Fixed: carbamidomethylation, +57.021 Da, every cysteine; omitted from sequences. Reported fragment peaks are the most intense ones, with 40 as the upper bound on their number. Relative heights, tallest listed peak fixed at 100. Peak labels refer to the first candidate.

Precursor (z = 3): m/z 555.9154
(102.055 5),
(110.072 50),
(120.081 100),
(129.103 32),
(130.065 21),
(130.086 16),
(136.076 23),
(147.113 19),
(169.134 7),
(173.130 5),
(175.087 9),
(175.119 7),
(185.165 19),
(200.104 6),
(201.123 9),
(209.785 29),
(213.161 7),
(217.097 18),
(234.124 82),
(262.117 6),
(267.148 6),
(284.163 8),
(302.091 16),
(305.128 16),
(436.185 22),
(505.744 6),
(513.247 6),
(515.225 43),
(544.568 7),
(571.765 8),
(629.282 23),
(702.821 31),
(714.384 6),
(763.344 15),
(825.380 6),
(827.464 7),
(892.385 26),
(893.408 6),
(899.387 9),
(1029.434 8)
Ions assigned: y1 = 147.113, y3 = 436.185, y6 = 763.344, y7 = 892.385, y8 = 1029.434, y8^2+ = 515.225, y9^2+ = 571.765, y10^2+ = 629.282, y11^2+ = 702.821, b2 = 262.117, y1-H2O = 129.103, y1-NH3 = 130.086, a2 = 234.124, FDIH internal = 513.247, imm. E = 102.055, imm. H = 110.072, imm. F = 120.081
Peptide: NFFDIHENNVCEK
Confidence in the match: confident, 99%
Error: -0.6 ppm
Matched intensity: 66%
Bonds covered: 8 of 12
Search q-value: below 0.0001

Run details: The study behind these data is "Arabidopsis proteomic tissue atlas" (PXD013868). Species: Arabidopsis thaliana. Experimental condition: strain: Columbia-0; genotype: wild type. The enzyme used for digestion was trypsin. The peptide ions were fragmented by HCD; the mass spectrometer was Q Exactive HF.